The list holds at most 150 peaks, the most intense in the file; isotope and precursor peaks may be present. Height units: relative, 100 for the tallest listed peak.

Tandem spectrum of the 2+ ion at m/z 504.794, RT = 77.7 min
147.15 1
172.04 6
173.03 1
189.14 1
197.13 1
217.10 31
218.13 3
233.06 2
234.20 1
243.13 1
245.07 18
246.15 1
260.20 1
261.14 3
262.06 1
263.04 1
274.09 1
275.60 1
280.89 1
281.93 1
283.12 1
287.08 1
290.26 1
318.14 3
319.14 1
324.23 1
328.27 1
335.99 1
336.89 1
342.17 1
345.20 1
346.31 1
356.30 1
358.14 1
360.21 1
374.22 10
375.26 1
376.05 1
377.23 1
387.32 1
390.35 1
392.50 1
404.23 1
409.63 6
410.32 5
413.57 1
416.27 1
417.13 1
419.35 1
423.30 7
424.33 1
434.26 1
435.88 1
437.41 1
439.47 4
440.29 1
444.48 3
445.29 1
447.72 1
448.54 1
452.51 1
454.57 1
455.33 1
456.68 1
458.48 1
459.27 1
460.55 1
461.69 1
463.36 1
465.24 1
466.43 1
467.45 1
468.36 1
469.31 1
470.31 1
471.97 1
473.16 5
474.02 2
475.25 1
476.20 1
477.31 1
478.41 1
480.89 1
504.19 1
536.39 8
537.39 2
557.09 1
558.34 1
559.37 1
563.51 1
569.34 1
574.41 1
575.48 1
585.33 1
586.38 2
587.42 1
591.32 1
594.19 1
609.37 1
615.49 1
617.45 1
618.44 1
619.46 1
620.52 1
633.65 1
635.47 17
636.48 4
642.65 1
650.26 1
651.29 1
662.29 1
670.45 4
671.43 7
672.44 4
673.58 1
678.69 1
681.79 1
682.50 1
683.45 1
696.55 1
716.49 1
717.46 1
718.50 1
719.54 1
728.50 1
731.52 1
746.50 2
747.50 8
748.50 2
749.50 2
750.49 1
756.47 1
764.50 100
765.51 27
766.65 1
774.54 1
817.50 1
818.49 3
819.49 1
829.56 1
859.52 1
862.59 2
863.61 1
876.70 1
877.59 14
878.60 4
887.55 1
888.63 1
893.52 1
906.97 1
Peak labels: [(423.30, "y3"), (536.39, "y4"), (635.47, "y5"), (764.50, "y6"), (877.59, "y7"), (439.47, "y7++"), (245.07, "b2"), (374.22, "b3"), (473.16, "b4"), (586.38, "b5"), (746.50, "y6-H2O"), (747.50, "y6-NH3"), (217.10, "a2"), (375.26, "b3 M+1"), (424.33, "y3 M+1"), (474.02, "b4 M+1"), (537.39, "y4 M+1"), (587.42, "b5 M+1"), (636.48, "y5 M+1"), (748.50, "y6-NH3 M+1"), (765.51, "y6 M+1"), (878.60, "y7 M+1")]
Candidate: MIEVLYIK
Certainty: confident, 99%
Could also be: none
PTMs: none | Molecular formula: C48H81N9O12S | Intensity explained: 72% | Protein's organism: Mesomycoplasma hyopneumoniae | Observed mass: 1007.573 Da | Order taken from the database: Y6-K8

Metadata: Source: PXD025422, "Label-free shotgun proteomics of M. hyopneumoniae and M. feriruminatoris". The study covers Mesomycoplasma hyopneumoniae 232 and Mycoplasma feriruminatoris. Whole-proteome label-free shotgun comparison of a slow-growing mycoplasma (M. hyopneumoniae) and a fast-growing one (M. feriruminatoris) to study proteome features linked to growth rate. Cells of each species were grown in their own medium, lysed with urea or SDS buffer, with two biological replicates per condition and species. The sample: strain: 232; material: cells; medium: Hayflick medium without glucose with 0.5% sodium pyruvate; time: 48 h growth. Proteins were subjected to digestion with trypsin. The mass spectrometer used was LTQ Orbitrap Velos, with CID as the fragmentation method. The fragment scans are low resolution (about ±0.5 m/z).